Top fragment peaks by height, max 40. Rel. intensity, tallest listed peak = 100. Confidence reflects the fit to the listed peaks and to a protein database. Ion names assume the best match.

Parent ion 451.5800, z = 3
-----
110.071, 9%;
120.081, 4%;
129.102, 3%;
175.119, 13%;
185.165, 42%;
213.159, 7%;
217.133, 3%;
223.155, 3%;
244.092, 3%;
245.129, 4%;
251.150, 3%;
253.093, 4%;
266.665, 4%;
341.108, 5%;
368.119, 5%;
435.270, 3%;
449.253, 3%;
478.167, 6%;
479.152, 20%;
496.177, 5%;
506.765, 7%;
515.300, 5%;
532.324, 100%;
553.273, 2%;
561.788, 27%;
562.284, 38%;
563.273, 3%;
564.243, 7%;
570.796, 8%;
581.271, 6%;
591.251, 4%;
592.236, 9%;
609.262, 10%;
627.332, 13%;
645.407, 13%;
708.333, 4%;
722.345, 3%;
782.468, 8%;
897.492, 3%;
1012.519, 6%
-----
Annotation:
mz,ion
110.071,immonium H
120.081,immonium F
175.119,y(1)
185.165,a(2)
213.159,b(2)
217.133,internal-PF-CO
223.155,internal-HI-CO
244.092,internal-QD
245.129,internal-PF
251.150,internal-HI
253.093,internal-DH
266.665,y(4)++
368.119,internal-DDH
435.270,y(3)
449.253,y(7)++
496.177,internal-QDDH
506.765,y(8)++
515.300,y(4)-NH3
532.324,y(4)
561.788,y(9)-H2O++
562.284,y(9)-NH3++
570.796,y(9)++
627.332,y(10)++
645.407,y(5)
708.333,b(6)
782.468,y(6)
897.492,y(7)
1012.519,y(8)
Possible sequences: {"VIQDDHIPFLR": "very high, 99%"}
Modified residues: none | Precursor error: -4.9 ppm | Matched intensity: 82% | Protein: Glutaminyl-peptide cyclotransferase (QPCT, Q16769) | Observed mass: 1351.718 Da | Order not shown by the fragments: F9-L10

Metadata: Species sampled: Homo sapiens. The fragments were produced by HCD.